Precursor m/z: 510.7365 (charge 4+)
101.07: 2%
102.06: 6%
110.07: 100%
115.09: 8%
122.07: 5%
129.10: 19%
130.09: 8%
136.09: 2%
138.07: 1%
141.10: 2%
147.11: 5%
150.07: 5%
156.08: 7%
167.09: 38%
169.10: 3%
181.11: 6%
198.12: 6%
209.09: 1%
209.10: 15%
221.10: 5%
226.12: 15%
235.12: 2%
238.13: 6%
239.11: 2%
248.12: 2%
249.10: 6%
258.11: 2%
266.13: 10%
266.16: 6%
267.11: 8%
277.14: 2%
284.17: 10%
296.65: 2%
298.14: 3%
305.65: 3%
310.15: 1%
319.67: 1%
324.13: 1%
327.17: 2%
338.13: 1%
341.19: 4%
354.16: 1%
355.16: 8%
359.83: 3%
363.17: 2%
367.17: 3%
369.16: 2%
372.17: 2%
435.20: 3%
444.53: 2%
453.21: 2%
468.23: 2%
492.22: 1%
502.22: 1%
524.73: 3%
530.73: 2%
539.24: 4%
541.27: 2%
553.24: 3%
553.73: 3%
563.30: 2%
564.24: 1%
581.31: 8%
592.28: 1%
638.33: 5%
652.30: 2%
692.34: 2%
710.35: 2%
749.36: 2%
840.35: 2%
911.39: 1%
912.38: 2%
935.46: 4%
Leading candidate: (+57.02)-HATKDDNEHPQEPAEHK 35%; else H(+57.02)ATKDDNEHPQEPAEHK 25%; else HATK(+57.02)DDNEHPQEPAEHK 5%
Measured neutral mass: 2038.917 Da
Peak identities for the leading candidate: 110.07 is imm. H, 167.09 is a1, 129.10 is y1-18, 226.12 is int. PQ, 266.13 is b2, 284.17 is y2, 581.31 is y5, 267.11 is int. EH, 355.16 is int. PQE, 130.09 is y1-17, 266.16 is y2-18, 102.06 is imm. E, 249.10 is int. EH-18, 238.13 is a2, 198.12 is int. PQ-28, 147.11 is y1, 935.46 is y8, 367.17 is b3, 435.20 is int. PAEH, 553.24 is b9^2, 298.14 is int. EPA, 305.65 is b5^2, 169.10 is int. PA, 141.10 is int. PA-28, 468.23 is y8^2, 652.30 is int. PQEPAE, 235.12 is int. HP, 692.34 is y6-18, 563.30 is y5-18, 369.16 is b9^3, 101.07 is imm. Q, 258.11 is int. QE, 296.65 is b5-18^2, 248.12 is b2-18, 363.17 is b6^2, 710.35 is y6, 239.11 is int. EH-28, 492.22 is int. EHPQ, 592.28 is b5-18, 354.16 is b6-18^2

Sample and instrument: Material from Equus caballus was analysed. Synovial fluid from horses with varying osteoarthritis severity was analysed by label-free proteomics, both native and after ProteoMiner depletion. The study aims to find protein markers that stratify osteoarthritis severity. The proteins underwent trypsin digestion. Spectra from Q Exactive.